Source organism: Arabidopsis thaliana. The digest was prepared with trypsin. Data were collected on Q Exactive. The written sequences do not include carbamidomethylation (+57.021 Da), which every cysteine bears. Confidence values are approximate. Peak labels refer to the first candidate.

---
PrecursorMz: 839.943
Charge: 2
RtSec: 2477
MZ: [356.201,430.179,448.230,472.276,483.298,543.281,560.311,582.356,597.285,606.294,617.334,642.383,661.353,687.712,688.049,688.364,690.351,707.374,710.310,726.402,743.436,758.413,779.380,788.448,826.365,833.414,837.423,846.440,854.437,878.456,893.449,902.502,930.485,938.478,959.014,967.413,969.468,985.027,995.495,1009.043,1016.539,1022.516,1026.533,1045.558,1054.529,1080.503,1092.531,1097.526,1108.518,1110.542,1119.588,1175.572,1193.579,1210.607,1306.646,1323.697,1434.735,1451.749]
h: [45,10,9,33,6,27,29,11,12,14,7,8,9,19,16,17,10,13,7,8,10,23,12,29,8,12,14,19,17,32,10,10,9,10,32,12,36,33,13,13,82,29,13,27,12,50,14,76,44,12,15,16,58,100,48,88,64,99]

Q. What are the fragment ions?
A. 560.311 y5 | 707.374 y6 +F | 854.437 y7 +F | 969.468 y8 +D | 1097.526 y9 +Q | 1210.607 y10 +L | 1323.697 y11 +L | 1451.749 y12 +Q | 582.356 b5 | 1119.588 b9 | 543.281 y5-NH3 | 690.351 y6-NH3 | 837.423 y7-NH3 | 1080.503 y9-NH3 | 1193.579 y10-NH3 | 597.285 y10-NH3^2 | 1306.646 y11-NH3 | 1434.735 y12-NH3

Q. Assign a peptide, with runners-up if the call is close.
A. VQQLLQDFFNGKEL
Probability correct: 0.99

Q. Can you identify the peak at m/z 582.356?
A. The ion b5 accounts for m/z 582.356: the first 5 residues (VQQLL), charge 1+.

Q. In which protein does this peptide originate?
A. Heat shock 70 kDa protein 18 (HSP70-18, Q9C7X7), residues 352 to 365 (not unique: other genes encoding it, 8).

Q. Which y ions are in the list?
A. y5, y6, y7, y8, y9, y10, y11 and y12.